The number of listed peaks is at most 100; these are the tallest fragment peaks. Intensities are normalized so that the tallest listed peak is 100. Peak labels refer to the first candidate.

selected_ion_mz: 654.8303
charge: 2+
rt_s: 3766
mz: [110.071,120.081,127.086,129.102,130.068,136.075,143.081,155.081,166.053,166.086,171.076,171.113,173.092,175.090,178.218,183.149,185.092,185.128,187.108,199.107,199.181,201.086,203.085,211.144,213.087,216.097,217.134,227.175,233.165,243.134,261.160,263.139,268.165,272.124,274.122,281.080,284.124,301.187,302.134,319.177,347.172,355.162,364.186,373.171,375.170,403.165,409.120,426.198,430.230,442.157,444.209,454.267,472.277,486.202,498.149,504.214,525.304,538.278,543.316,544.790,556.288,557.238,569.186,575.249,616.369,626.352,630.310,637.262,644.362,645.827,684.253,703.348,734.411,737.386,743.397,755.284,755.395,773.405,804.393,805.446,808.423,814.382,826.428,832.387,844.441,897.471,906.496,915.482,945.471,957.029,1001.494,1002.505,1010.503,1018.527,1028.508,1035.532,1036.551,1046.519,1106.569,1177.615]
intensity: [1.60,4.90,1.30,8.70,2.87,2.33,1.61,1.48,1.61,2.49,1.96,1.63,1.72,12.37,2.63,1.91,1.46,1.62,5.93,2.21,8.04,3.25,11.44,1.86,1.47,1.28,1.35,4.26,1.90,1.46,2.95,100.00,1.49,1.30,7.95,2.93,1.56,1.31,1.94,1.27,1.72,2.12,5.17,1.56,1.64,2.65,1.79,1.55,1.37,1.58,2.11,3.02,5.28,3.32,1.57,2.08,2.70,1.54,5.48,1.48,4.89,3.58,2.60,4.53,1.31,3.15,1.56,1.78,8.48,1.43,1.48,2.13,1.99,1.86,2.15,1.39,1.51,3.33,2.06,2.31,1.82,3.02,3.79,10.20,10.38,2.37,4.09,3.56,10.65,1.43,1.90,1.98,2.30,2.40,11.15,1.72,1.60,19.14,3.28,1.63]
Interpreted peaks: {"y2": 263.14, "b10": 1046.52, "a2": 175.09, "b2": 203.09, "b10-H2O": 1028.51, "b9": 945.47, "b8": 832.39, "b3": 274.12, "int. KELT": 472.28, "y3": 364.19, "imm. F": 120.08, "b6": 575.25, "y8": 906.50, "b6-H2O": 557.24, "b5-H2O": 486.20, "y10": 1106.57, "int. AE": 201.09, "b8-H2O": 814.38, "b4": 403.17, "y1": 166.09, "a10": 1018.53, "y7": 805.45, "int. TP": 199.11, "b7": 703.35, "b5": 504.21, "a8": 804.39, "y6": 734.41, "int. AET": 302.13, "int. TA": 173.09, "y9": 1035.53, "a4": 375.17, "y11": 1177.62, "int. TP-CO": 171.11, "int. AA": 143.08, "int. AET-H2O": 284.12, "int. AAET": 373.17, "int. TA-H2O": 155.08, "y10-H2O²⁺": 544.79, "int. EL": 243.13, "prec-H2O²⁺": 645.83, "int. ETAK": 430.23, "int. TAK": 301.19, "int. AAE": 272.12}
Proposed sequence: MAAETAKELTPF, probability 0.99
Mods: none
Chemical formula: C58H93N13O19S
Intensity explained: 63%
Organism: Homo sapiens
Measured neutral mass: 1307.646 Da

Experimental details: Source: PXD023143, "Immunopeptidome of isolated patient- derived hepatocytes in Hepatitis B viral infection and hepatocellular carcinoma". The sample was sourced from Homo sapiens. Experimental condition: extract: HLA-I bound peptides (immunoprecipitation). The samples were not digested with a protease. Recorded with HCD fragmentation (instrument: Orbitrap Fusion Lumos).